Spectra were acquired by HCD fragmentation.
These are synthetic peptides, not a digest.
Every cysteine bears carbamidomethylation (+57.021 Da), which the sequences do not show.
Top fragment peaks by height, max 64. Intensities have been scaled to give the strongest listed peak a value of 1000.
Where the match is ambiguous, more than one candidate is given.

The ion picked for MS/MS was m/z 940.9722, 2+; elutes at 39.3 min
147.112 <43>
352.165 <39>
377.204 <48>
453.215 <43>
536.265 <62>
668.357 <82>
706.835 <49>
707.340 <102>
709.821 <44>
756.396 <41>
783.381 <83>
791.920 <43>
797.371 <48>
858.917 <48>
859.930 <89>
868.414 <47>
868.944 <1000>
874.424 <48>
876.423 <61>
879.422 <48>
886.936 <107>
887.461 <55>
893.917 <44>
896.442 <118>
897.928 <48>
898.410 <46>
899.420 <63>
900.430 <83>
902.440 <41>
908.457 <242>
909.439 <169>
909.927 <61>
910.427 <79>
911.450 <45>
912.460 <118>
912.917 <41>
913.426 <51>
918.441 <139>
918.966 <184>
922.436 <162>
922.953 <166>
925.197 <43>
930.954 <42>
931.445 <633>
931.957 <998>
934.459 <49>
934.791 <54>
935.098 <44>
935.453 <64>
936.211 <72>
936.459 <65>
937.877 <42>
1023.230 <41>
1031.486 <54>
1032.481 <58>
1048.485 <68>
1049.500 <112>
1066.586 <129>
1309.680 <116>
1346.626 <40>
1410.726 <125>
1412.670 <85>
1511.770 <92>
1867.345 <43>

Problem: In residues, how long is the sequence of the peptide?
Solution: 18 residues.

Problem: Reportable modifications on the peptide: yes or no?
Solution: No modifications to list.

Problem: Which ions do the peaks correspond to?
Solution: y1 = 147.11, b5-H2O = 352.17, y3 = 377.20, b6-H2O = 453.22, y5 = 668.36, y13++ = 756.40, y6 = 783.38, y14++ = 791.92, b9-H2O = 797.37, b17-H2O++ = 858.92, y16-H2O++ = 859.93, y16++ = 868.94, y17++ = 912.46, precursor-H2O++ = 931.96, y9 = 1066.59, y11 = 1309.68, y12 = 1410.73, y13 = 1511.77

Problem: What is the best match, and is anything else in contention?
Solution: GSPGATTGWGLLDYKTEK (firm, 99%)

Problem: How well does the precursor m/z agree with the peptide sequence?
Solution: theoretical_mz=940.9731; error=-0.9 ppm.